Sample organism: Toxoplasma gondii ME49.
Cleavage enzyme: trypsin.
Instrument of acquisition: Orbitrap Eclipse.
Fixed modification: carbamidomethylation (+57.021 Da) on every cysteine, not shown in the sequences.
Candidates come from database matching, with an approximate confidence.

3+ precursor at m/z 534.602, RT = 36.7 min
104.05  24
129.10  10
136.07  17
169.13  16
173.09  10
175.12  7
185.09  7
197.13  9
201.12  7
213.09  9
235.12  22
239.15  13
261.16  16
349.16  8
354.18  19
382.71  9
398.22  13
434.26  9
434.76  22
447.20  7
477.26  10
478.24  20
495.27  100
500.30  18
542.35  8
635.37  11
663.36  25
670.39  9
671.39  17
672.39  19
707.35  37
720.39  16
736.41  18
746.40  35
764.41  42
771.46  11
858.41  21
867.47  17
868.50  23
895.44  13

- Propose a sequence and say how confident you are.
  VRPFYTMPDPHNK [secure]

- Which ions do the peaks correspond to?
  immonium M (104.05), y1-H2O (129.10), immonium Y (136.07), PD-CO internal (185.09), PD internal (213.09), PH internal (235.12), b2-NH3 (239.15), y2 (261.16), PHN internal (349.16), y6++ (354.18), b6++ (382.71), y3 (398.22), PDPH internal (447.20), y4-H2O (477.26), y4-NH3 (478.24), y4 (495.27), b4 (500.30), a5 (635.37), b5 (663.36), y6 (707.35), a6 (736.41), b6-H2O (746.40), b6 (764.41), b7 (895.44)

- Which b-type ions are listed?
  b4, b5, b6 and b7.

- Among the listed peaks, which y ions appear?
  y2, y3, y4 and y6.